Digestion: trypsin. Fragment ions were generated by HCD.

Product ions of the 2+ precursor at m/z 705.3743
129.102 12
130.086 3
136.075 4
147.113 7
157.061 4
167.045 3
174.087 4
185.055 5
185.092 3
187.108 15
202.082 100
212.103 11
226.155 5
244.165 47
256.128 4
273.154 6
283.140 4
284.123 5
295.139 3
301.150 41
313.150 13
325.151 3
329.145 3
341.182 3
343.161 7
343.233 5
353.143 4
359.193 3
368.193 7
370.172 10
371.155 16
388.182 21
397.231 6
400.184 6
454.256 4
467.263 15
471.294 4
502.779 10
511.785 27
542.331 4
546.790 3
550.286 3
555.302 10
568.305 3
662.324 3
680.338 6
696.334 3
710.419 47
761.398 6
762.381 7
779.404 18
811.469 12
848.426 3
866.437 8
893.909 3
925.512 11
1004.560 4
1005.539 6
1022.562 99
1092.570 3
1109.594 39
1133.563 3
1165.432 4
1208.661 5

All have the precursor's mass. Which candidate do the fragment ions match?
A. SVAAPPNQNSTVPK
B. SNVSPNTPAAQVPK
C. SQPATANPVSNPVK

Chosen: B (SNVSPNTPAAQVPK). Match counts for b and y ions: 4 for A, 16 for B and 5 for C.

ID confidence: high, 99%
Marked peaks: 202.082 = b2; 1022.562 = y10; 710.419 = y7; 244.165 = y2; 301.150 = b3; 1109.594 = y11; 511.785 = y10++; 388.182 = b4; 371.155 = b4-NH3; 467.263 = PAAQV internal; 187.108 = VS internal; 313.150 = PNT internal; 129.102 = y1-H2O; 811.469 = y8; 212.103 = PN internal; 925.512 = y9; 502.779 = y10-H2O++; 555.302 = y11++; 370.172 = b4-H2O; 147.113 = y1; 368.193 = PAAQ internal; 397.231 = y8-H2O++; 1005.539 = y10-NH3; 400.184 = SPNT internal; 273.154 = a3; 226.155 = y2-H2O; 343.233 = y3; 284.123 = b3-NH3; 185.055 = b2-NH3; 1208.661 = y12; 1004.560 = y10-H2O; 174.087 = a2; 283.140 = b3-H2O; 471.294 = y4; 454.256 = y9-H2O++; 542.331 = y5; 130.086 = y1-NH3; 1092.570 = y11-NH3; 295.139 = PNT-H2O internal; 185.092 = SP internal; 546.790 = y11-NH3++; 341.182 = TPAA internal